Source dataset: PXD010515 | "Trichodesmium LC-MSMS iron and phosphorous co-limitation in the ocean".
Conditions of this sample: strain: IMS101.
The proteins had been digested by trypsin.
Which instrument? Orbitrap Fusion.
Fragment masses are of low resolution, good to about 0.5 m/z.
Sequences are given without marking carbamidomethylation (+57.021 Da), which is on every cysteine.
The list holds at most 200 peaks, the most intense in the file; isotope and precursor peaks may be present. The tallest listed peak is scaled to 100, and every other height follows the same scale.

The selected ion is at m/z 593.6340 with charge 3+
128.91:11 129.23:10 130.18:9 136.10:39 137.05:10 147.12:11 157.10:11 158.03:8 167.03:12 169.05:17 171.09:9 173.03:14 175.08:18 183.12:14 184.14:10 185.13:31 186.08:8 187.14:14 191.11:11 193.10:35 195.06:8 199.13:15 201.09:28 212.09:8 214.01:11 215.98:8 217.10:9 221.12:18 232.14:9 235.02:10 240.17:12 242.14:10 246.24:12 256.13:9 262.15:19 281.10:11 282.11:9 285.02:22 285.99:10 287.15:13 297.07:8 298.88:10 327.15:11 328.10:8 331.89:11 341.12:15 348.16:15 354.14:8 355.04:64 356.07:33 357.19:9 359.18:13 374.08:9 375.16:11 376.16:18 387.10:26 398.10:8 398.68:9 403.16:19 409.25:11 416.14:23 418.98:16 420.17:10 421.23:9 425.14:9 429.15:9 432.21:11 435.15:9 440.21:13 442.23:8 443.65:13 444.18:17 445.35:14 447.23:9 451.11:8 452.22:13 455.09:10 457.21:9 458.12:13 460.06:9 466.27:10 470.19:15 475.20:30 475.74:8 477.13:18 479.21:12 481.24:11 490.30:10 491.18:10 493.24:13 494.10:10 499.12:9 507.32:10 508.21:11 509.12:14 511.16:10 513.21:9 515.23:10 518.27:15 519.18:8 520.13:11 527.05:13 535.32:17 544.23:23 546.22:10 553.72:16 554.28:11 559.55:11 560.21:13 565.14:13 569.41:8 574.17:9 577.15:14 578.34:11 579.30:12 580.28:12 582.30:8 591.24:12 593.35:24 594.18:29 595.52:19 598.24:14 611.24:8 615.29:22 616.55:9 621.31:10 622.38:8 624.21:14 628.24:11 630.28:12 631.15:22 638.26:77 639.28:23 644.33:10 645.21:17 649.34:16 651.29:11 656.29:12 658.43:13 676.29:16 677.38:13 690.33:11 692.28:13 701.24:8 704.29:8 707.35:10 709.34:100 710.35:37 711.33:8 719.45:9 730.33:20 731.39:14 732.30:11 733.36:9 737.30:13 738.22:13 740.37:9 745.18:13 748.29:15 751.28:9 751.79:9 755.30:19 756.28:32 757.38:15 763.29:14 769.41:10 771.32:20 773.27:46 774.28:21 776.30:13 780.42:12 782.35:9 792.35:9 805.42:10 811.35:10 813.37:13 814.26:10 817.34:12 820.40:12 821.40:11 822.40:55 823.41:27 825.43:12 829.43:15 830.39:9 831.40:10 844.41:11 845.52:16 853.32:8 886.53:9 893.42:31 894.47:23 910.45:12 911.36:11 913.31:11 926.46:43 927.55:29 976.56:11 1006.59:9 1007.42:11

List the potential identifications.
NNM[+15.9949]TPAQLALAYVNSR
Assignment confidence: near certain

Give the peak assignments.
- Imm-Y, 136.10
- y1+, 175.08
- a2+, 201.09
- y2+, 262.15
- y6++, 355.04
- y3+, 376.16
- y4+, 475.20
- b4+, 477.13
- b5+, 574.17
- y5+, 638.26
- y5+ 13C, 639.28
- b6+, 645.21
- y6+, 709.34
- y6+ 13C, 710.35
- b7-NH3+, 756.28
- b7-NH3+ 13C, 757.38
- b7+, 773.27
- b7+ 13C, 774.28
- y7+, 822.40
- y7+ 13C, 823.41
- y8+, 893.42
- y9+, 1006.59